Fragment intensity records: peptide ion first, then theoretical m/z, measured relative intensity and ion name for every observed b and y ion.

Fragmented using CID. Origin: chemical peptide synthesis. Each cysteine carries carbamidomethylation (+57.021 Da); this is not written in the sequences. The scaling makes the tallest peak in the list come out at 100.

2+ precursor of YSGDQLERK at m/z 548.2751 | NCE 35
251.10 23 b2
273.17 1 y4²⁺
303.21 38 y2
308.12 2 b3
337.20 10 y5²⁺
394.72 8 y6²⁺
423.15 100 b4
423.23 100 y7²⁺
432.26 22 y3
466.74 75 y8²⁺
475.22 3 b8²⁺
551.21 1 b5
664.29 3 b6
673.40 75 y5
788.43 11 y6
793.34 10 b7
845.45 47 y7
932.48 17 y8
949.44 18 b8

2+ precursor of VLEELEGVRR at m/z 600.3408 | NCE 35
175.12 18 y1
213.16 17 b2
308.68 3 y5²⁺
331.22 12 y2
342.20 18 b3
365.22 49 y6²⁺
429.74 100 y7²⁺
430.29 100 y3
471.24 28 b4
487.31 87 y4
494.26 33 y8²⁺
513.28 3 b9²⁺
550.81 44 y9²⁺
584.33 8 b5
616.35 12 y5
713.37 28 b6
729.44 16 y6
770.39 5 b7
858.48 5 y7
869.46 8 b8
987.52 5 y8
1025.56 73 b9
1100.61 1 y9

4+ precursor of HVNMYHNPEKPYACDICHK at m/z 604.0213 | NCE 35
176.09 1 b3²⁺
186.43 1 y4³⁺
237.13 11 b2
261.45 1 b6³⁺
278.12 1 y6³⁺
279.15 1 y4²⁺
284.17 3 y2
323.14 1 b5²⁺
331.82 2 b8³⁺
336.66 1 y5²⁺
351.18 2 b3
356.15 4 y8³⁺
388.50 1 y9³⁺
391.67 33 b6²⁺
431.20 2 y10³⁺
444.20 5 y3
448.70 77 b7²⁺
449.88 12 b11³⁺
452.19 4 y7²⁺
474.22 3 y11³⁺
482.22 5 b4
497.22 4 b8²⁺
504.23 9 b12³⁺
506.57 5 y12³⁺
527.91 7 b13³⁺
533.73 3 y8²⁺
544.58 4 y13³⁺
557.29 13 y4
561.74 10 b9²⁺
581.26 10 b14³⁺
582.25 19 y9²⁺
590.27 10 y14³⁺
619.60 5 b15³⁺
625.79 3 b10²⁺
644.62 2 y15³⁺
645.28 25 b5
646.30 16 y10²⁺
657.29 2 b16³⁺
672.31 7 y5
674.32 2 b11²⁺
688.30 7 y16³⁺
710.64 10 b17³⁺
710.82 10 y11²⁺
726.32 36 y17³⁺
756.32 15 b18³⁺
759.34 100 y18³⁺
759.35 100 y12²⁺
782.34 11 b6
791.37 10 b13²⁺
816.37 22 y13²⁺
832.34 8 y6
871.38 1 b14²⁺
884.90 3 y14²⁺
896.38 4 b7
903.38 4 y7
966.43 2 y15²⁺
985.44 3 b16²⁺
993.44 1 b8
1066.44 4 y8
1122.48 1 b9
1133.98 1 b18²⁺
1163.50 9 y9
1250.57 1 b10
1291.59 1 y10
1420.63 1 y11
1517.69 1 y12

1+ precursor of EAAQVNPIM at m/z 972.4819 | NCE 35
360.20 18 y3
400.18 6 b4
474.24 65 y4
499.25 14 b5
573.31 10 y5
613.29 90 b6
701.37 14 y6
710.35 13 b7
772.40 27 y7
823.43 100 b8
843.44 1 y8

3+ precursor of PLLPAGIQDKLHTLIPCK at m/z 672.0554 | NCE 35
202.60 1 y3²⁺
211.14 7 b2
259.14 1 y4²⁺
307.14 1 y2
324.23 9 b3
366.21 1 y6²⁺
404.20 10 y3
421.28 1 b4
434.74 1 y7²⁺
491.28 1 y8²⁺
492.32 1 b5
517.28 2 y4
517.31 2 b10²⁺
549.34 1 b6
555.33 2 y9²⁺
573.85 1 b11²⁺
630.36 2 y5
642.38 2 b12²⁺
662.42 3 b7
692.90 1 b13²⁺
731.41 3 y6
733.41 1 y12²⁺
749.44 2 b14²⁺
761.92 4 y13²⁺
790.48 1 b8
797.44 4 y14²⁺
805.99 7 b15²⁺
845.97 100 y15²⁺
854.51 1 b16²⁺
868.47 2 y7
902.51 28 y16²⁺
905.51 2 b9
959.05 2 y17²⁺
981.55 1 y8
1033.60 1 b10
1109.65 1 y9
1146.69 1 b11
1224.68 1 y10
1283.75 1 b12
1352.74 1 y11
1384.79 1 b13
1497.88 1 b14

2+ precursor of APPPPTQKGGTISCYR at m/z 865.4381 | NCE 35
266.15 1 b3
338.18 1 y2
363.20 1 b4
409.23 1 b8²⁺
457.21 1 y8²⁺
460.26 1 b5
466.25 1 b10²⁺
498.21 1 y3
521.26 1 y9²⁺
561.30 1 b6
573.32 1 b12²⁺
585.24 1 y4
585.29 1 y10²⁺
635.81 1 y11²⁺
684.34 5 y12²⁺
689.36 1 b7
698.33 1 y5
732.87 10 y13²⁺
778.38 1 b15²⁺
781.39 100 y14²⁺
799.38 1 y6
817.46 1 b8
829.92 22 y15²⁺
856.40 11 y7
874.48 1 b9
913.42 5 y8
931.50 1 b10
1032.55 1 b11
1041.51 2 y9
1145.63 1 b12
1169.57 1 y10
1232.66 1 b13
1270.62 1 y11
1367.67 4 y12
1392.69 1 b14
1464.73 12 y13
1555.76 1 b15
1561.78 15 y14

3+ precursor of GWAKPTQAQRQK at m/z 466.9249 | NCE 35
138.09 1 y2²⁺
147.11 3 y1
216.14 29 y3²⁺
222.12 1 b4²⁺
244.11 36 b2
270.65 2 b5²⁺
275.17 10 y2
280.17 4 y4²⁺
315.15 10 b3
315.69 10 y5²⁺
321.17 1 b6²⁺
379.72 7 y6²⁺
385.20 6 b7²⁺
420.72 3 b8²⁺
430.24 11 y7²⁺
431.27 13 y3
443.24 8 b4
478.77 35 y8²⁺
484.75 7 b9²⁺
540.29 5 b5
542.81 34 y9²⁺
559.33 11 y4
562.80 6 b10²⁺
578.33 100 y10²⁺
630.37 15 y5
641.34 5 b6
671.37 19 y11²⁺
758.43 2 y6
769.40 3 b7
840.44 2 b8
859.47 1 y7
956.53 4 y8